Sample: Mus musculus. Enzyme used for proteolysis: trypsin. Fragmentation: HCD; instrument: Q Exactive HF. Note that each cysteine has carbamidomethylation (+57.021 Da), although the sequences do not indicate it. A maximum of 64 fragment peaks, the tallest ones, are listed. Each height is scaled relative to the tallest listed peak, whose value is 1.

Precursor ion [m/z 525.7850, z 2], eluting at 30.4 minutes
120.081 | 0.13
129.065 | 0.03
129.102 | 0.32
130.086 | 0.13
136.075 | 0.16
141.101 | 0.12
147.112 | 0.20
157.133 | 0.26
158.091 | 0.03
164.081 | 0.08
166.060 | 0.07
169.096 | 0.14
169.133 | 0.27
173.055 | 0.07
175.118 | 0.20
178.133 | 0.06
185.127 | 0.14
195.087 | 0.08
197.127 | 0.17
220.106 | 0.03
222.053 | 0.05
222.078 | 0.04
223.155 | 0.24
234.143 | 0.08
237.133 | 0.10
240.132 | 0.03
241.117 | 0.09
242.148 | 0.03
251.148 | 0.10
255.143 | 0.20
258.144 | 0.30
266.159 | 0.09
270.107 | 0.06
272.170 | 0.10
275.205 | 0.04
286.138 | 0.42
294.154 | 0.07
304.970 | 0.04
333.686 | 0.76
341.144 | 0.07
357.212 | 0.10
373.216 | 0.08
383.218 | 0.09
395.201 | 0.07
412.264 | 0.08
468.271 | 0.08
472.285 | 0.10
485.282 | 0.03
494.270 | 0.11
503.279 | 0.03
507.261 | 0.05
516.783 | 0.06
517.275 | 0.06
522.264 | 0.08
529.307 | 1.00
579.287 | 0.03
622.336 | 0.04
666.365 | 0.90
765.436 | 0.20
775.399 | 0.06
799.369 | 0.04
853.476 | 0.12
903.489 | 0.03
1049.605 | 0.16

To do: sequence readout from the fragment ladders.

The precursor's neutral mass is 1049.555 Da, given m/z 525.7850 and charge 2+.

The y series is read from the C-terminus and starts from water plus a proton (19.018):
y1 175.118: +156.100 = R
y2 272.170: +97.052 = P
y3 373.216: +101.046 = T
y4 472.285: +99.069 = V
y5 529.307: +57.022 = G
y6 666.365: +137.058 = H
y7 765.436: +99.071 = V
MH+ - last y ion: 285.13 = a gap, perhaps E + R

The b series goes from the N-terminus, and its starting value is a proton (1.007):
b2 173.055: +172.048 = a gap, perhaps D + G
b3 286.138: +113.083 = L/I
b5 522.264: +236.126 = a gap, perhaps H + V
b6 579.287: +57.023 = G

The steps fix {172.048}LVHGVTPR, where a mass stands for residues that they leave open. Any L could be I.

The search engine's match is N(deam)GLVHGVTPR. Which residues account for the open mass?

172.048 = N(deam)G (calculated 172.048)
Whole peptide: calculated 1049.562 Da, measured 1049.555.

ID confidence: secure, 99%
Interpreted peaks: 158.091 -> y1-NH3+, 173.055 -> b2+, 175.118 -> y1+, 195.087 -> internal HG, 237.133 -> internal VH, 255.143 -> y2-NH3+, 258.144 -> a3+, 272.170 -> y2+, 286.138 -> b3+, 294.154 -> internal VHG, 333.686 -> y6++, 373.216 -> y3+, 383.218 -> y7++, 395.201 -> internal HGVT, 468.271 -> y9++, 472.285 -> y4+, 494.270 -> a5+, 516.783 -> p-H2O++, 517.275 -> p-NH3++, 522.264 -> b5+, 529.307 -> y5+, 579.287 -> b6+, 666.365 -> y6+, 765.436 -> y7+